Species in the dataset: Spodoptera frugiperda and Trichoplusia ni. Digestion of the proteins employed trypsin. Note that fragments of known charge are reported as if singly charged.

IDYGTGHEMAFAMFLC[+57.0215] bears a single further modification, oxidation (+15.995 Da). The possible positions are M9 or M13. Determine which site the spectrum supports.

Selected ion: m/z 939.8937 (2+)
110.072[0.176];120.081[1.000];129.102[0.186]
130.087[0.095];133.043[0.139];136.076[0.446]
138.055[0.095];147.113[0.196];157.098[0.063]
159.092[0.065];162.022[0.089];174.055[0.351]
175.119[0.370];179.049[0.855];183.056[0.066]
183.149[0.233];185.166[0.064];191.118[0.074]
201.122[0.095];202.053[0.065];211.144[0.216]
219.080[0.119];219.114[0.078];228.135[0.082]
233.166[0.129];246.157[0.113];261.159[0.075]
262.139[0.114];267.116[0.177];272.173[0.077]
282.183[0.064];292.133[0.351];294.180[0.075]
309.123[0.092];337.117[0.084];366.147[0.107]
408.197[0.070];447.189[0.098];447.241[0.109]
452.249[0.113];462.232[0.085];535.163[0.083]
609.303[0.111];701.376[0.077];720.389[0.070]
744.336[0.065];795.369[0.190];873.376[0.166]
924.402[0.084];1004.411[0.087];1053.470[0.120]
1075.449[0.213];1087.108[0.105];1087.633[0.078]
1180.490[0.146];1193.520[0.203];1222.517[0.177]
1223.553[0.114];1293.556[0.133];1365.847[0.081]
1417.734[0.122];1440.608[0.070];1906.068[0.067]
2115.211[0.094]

There is a fit between b(10) at 1075.449, b(11) at 1222.517 and b(12) at 1293.556 and M13, and none between b(10) at 1075.449, b(11) at 1222.517 and b(12) at 1293.556 and M9. Result: site M13, IDYGTGHEMAFAM[+15.9949]FLC[+57.0215].

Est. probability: 99%
Peaks accounted for: 120.081 = F immonium, 179.049 = y(1), 136.076 = Y immonium, 292.133 = y(2), 1075.449 = b(10), 1222.517 = b(11), 110.072 = H immonium, 873.376 = b(8), 133.043 = C(cam) immonium, 1293.556 = b(12), 366.147 = internal-FAM[+15.9949], 201.122 = a(2), 1004.411 = b(9), 408.197 = internal-M[+15.9949]FL, 1440.608 = b(13), 744.336 = b(7)